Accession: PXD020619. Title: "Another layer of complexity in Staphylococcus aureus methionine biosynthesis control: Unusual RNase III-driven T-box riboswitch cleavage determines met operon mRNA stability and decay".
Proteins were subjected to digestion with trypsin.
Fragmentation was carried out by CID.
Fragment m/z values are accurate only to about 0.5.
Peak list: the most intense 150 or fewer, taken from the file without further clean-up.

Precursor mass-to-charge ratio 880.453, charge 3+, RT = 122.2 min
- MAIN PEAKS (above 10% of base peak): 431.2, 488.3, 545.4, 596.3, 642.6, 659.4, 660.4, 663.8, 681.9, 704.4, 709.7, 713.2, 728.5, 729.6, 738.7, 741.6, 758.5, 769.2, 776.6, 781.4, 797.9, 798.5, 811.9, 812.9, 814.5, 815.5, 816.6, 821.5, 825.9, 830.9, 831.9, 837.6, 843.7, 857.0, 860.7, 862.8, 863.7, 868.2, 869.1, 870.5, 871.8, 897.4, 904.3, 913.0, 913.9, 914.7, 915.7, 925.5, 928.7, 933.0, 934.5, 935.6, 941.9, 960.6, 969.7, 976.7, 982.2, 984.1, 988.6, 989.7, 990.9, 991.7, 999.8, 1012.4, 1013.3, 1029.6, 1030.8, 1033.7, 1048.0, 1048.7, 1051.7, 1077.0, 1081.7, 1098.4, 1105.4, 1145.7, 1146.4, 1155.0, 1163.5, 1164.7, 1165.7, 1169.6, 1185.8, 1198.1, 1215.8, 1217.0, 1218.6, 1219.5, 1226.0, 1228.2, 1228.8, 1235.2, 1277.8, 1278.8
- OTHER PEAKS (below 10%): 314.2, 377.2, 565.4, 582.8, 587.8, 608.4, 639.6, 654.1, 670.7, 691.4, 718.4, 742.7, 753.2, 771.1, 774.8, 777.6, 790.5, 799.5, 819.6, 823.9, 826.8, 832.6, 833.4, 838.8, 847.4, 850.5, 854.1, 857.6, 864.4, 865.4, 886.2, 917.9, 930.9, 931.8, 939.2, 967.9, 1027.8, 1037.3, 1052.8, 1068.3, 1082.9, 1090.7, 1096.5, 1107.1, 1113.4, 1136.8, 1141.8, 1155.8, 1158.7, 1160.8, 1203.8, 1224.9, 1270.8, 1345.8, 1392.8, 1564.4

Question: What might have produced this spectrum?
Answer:
#1 TELK[Label:13C(6)15N(2)]NDQDVLIFGEDVGVNGGVFR[Label:13C(6)15N(4)] | 99%

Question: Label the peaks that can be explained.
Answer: {"431.2": "y3", "488.3": "y4", "545.4": "y5", "659.4": "y6", "758.5": "y7", "815.5": "y8", "914.7": "y9", "1029.6": "y10", "1158.7": "y11", "1215.8": "y12", "608.4": "y12^2", "681.9": "y13^2", "738.7": "y14^2", "837.6": "b7", "1051.7": "b9", "1164.7": "b10", "1277.8": "b11", "639.6": "b11^2", "713.2": "b12^2", "741.6": "b13^2", "863.7": "b15^2", "913.0": "b16^2", "941.9": "b17^2", "990.9": "b18^2", "1048.0": "b19^2", "1105.4": "b21^2", "1155.0": "b22^2", "1228.2": "b23^2", "314.2": "y2-H2O", "691.4": "b6-H2O", "934.5": "b8-H2O", "1136.8": "a10", "660.4": "y6+i", "816.6": "y8+i", "915.7": "y9+i", "1052.8": "b9+i", "1165.7": "b10+i", "1278.8": "b11+i"}

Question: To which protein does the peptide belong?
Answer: Pyruvate dehydrogenase E1 component subunit beta (pdhB, P0A0A3), residues 16 to 39; number of other genes with the same peptide: 2.